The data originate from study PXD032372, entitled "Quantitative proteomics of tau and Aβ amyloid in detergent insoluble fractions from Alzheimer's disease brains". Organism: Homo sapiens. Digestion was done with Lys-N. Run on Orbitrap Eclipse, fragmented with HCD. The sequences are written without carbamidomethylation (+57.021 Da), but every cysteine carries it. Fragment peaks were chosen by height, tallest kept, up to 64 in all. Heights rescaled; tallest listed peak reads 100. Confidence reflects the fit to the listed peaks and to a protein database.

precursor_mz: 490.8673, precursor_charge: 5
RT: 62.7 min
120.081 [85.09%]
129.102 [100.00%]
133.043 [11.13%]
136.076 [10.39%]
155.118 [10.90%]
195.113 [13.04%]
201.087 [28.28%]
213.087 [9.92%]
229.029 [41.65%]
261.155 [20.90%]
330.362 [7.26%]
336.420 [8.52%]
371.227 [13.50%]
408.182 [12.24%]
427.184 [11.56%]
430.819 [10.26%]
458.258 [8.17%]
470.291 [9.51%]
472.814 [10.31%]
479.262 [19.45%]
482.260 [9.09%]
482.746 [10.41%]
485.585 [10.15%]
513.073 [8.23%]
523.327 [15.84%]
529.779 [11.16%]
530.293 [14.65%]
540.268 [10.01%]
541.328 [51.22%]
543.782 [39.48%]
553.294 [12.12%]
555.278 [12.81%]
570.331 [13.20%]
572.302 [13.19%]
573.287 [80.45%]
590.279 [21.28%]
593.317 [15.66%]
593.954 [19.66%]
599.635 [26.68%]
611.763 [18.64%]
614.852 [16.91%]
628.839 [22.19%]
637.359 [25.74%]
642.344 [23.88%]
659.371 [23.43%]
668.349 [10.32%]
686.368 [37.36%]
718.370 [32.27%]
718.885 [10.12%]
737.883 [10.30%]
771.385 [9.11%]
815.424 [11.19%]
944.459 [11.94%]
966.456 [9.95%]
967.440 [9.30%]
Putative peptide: KLVEALCAEHQINLIKVDDNK (fairly high)
Modified residues: only the fixed ones | Elemental formula: C106H180N30O34S | Error: +0.1 ppm | Explained intensity: 27% | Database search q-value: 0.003 | Measured neutral mass: 2449.300 Da | Residues whose order the peaks leave open: K1-E4, C7-E9, H10-I15, V17-D19, N20-K21
Fragment ions:
  129.102 y1-H2O
  133.043 Imm-C(cam)
  261.155 y2
  470.291 b4
  523.327 b5-H2O
  541.328 b5
  590.279 y5
  599.635 y15+++
  718.370 y6
  718.885 y12++